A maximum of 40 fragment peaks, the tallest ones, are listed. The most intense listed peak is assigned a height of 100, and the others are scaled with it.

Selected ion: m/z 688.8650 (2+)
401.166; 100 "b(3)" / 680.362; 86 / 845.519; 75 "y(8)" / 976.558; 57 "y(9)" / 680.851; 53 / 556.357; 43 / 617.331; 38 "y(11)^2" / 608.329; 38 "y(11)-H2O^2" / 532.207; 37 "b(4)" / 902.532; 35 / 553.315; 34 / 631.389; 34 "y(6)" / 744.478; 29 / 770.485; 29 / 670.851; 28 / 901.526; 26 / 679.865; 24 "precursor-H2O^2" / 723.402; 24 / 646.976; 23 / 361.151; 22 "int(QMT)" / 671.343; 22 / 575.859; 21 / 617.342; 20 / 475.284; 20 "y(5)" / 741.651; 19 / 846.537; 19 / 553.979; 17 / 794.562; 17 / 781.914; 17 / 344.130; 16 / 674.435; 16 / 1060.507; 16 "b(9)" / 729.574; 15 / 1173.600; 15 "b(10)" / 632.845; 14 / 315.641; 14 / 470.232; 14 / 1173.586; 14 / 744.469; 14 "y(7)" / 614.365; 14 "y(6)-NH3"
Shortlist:
#1 [Acetyl]-TEQMTLRGTLKG, 0.99
Modifications: acetylation on the N-terminus
Intensity explained: 43%
Bond coverage: 8 of 11
From protein: Small ribosomal subunit protein RACK1 (Rack1, P68040)

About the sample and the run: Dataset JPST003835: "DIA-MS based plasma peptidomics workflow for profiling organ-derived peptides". The sample was obtained from Mus musculus. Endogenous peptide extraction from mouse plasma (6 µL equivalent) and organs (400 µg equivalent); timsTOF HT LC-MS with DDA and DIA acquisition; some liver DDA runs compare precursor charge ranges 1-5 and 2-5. Which protease was used? None; the peptides were measured undigested. Acquisition instrument: timsTOF HT.